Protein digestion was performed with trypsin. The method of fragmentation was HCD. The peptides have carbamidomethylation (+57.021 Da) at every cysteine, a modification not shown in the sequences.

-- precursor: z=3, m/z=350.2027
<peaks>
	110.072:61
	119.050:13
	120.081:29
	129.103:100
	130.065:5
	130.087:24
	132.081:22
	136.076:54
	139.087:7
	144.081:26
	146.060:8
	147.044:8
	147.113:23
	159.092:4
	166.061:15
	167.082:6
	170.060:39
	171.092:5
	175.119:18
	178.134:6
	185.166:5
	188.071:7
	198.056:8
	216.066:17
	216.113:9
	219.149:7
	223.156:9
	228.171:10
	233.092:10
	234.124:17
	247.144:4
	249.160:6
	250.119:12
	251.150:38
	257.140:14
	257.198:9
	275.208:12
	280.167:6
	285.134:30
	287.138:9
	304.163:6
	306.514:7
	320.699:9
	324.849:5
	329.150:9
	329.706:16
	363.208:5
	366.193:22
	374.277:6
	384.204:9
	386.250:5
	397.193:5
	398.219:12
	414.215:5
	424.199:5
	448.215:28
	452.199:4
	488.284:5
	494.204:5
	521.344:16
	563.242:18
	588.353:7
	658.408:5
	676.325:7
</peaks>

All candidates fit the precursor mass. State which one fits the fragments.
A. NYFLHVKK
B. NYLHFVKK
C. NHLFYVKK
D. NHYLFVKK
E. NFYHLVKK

B (NYLHFVKK). For the b and y ions, the match counts are 4 for A, 7 for B, 3 for C, 4 for D and 3 for E.

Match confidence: almost certain, 99%
Matched peaks:
y1-H2O: 129.103
immonium H: 110.072
immonium Y: 136.076
immonium F: 120.081
y1-NH3: 130.087
y1: 147.113
y5++: 329.706
y4: 521.344
a2: 250.119
internal LHF: 398.219
y2: 275.208
internal HFV: 384.204
y2-H2O: 257.198
y3: 374.277
internal YLH: 414.215
y6++: 386.250
y5: 658.408